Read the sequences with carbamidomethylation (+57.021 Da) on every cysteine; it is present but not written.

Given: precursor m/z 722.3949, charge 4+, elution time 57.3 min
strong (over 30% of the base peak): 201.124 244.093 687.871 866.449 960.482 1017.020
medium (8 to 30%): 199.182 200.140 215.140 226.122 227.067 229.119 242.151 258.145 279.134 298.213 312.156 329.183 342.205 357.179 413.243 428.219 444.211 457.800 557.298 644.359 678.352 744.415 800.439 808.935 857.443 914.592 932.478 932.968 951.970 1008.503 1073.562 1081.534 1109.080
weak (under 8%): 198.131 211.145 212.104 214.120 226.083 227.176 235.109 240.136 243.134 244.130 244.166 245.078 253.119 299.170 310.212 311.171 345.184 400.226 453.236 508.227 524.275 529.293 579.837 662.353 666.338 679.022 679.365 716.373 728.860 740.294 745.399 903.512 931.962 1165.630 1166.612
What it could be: {"SLQDIIAILGMDELSEEDKLTVARAR": "99%"}
Mods: none | Molecular formula: C123H212N34O43S | Theoretical neutral mass: 2885.5168 Da | Mass error: +11.7 ppm | Backbone bonds with an ion: 16 of 25 | Observed mass: 2885.550 Da
Peak identities: {"199.182": "internal II-CO", "201.124": "b2", "215.140": "internal LT", "227.067": "internal DE-H2O", "227.176": "internal II", "229.119": "internal DI", "242.151": "internal LQ", "243.134": "internal EL", "244.093": "internal QD", "244.130": "internal DK", "245.078": "internal DE", "298.213": "internal IIA", "311.171": "b3-H2O", "312.156": "b3-NH3", "329.183": "b3", "342.205": "internal DII", "357.179": "internal LQD", "413.243": "internal DIIA", "444.211": "b4", "457.800": "y8++", "557.298": "b5", "579.837": "y10++", "644.359": "y11++", "678.352": "y18+++", "679.365": "y12-NH3++", "687.871": "y12++", "744.415": "y13++", "808.935": "y14++", "857.443": "y15-H2O++", "866.449": "y15++", "914.592": "y8", "931.962": "y16++", "951.970": "y17-NH3++", "960.482": "y17++", "1008.503": "y18-NH3++", "1017.020": "y18++", "1073.562": "y19++", "1109.080": "y20++", "1165.630": "y21++"}

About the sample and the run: Six edible insect species were profiled by nanoflow LC-MS/MS to build homology-based protein databases and detect allergens. The design compares species rather than treatments. Recorded for this sample: material: dried whole insect powder. Enzyme: trypsin. The mass spectrometer used for acquisition was Q Exactive HF.